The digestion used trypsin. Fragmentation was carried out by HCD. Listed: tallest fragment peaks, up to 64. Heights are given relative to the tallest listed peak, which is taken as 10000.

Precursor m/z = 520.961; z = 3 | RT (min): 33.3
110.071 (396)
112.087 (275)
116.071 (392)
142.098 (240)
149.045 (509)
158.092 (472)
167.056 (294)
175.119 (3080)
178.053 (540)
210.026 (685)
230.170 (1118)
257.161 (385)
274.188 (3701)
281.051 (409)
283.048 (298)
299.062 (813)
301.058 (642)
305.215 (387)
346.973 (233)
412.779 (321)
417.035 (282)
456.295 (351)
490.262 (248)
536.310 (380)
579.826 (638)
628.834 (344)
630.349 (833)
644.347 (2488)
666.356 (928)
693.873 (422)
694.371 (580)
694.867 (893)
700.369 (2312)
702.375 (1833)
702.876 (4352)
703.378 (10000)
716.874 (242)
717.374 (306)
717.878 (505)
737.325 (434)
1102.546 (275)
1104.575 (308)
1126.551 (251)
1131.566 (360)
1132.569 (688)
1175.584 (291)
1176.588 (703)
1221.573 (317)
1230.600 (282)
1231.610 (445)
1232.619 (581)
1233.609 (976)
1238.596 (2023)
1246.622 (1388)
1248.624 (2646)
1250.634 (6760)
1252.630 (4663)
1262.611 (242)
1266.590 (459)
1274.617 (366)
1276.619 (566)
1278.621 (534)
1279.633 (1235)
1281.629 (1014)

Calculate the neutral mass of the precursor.
It comes to 1559.861 Da, via (m/z − 1.00728) × 3.

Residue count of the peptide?
8 residues.

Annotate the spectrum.
274.188: y2
175.119: y1
644.347: b6²⁺
579.826: b5²⁺
158.092: y1-NH3
737.325: y6
305.215: tag ion
257.161: y2-NH3
536.310: b4²⁺
456.295: b3²⁺
412.779: b2²⁺
112.087: Imm-R-NH3
490.262: y4

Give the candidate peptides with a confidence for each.
(+304.21)-SK(+304.21)SC(+57.02)SEVR
Est. probability: 0.99
Alternative assignments: none found